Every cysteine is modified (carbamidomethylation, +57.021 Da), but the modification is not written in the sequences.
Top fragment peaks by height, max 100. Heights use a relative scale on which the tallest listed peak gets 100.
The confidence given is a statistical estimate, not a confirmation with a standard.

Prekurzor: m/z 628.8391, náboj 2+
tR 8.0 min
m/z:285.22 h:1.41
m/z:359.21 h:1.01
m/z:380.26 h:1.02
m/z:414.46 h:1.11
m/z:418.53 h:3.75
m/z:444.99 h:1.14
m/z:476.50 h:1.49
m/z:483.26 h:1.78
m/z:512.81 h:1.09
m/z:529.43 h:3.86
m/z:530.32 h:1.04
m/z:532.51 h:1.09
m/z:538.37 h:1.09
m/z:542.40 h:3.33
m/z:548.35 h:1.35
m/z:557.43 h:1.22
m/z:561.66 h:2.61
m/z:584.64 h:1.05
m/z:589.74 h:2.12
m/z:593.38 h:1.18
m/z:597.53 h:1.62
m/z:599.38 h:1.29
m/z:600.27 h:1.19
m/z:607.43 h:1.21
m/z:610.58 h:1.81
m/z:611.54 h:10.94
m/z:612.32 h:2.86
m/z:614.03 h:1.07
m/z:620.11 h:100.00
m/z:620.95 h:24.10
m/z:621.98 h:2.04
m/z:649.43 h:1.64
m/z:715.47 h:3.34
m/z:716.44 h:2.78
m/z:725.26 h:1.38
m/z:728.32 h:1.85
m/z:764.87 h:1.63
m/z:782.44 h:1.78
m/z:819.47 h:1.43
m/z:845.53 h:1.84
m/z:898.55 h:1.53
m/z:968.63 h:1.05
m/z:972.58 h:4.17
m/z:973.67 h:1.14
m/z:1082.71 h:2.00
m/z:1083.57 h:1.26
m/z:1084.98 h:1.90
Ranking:
1. QRQEGEAVALR	0.99
Calculated monoisotopic mass: 1255.6633 Da | Error: +0.3 ppm | Matched intensity: 55% | Neutral mass: 1255.664 Da | Order taken from the database: Q1-R2, Q3-E4, G5-E6, A7-R11
Peak assignments: 529.43 is y5, 715.47 is y7, 972.58 is y9, 542.40 is b4, 620.11 is precursor-H2O²⁺, 530.32 is y5+i, 973.67 is y9+i

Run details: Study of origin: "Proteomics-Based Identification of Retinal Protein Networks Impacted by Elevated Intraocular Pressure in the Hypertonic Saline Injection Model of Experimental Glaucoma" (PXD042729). The material is from Rattus norvegicus. Conditions of this sample: strain: Brown Norway; material: retina; health: ocular hypertension; treatment: hypertonic saline episcleral vein injection; time: 3 weeks after ocular hypertension. Proteolysis was carried out with trypsin. For these measurements the instrument was LTQ Orbitrap Velos. Low-resolution MS/MS; allow 0.5 m/z on fragment masses.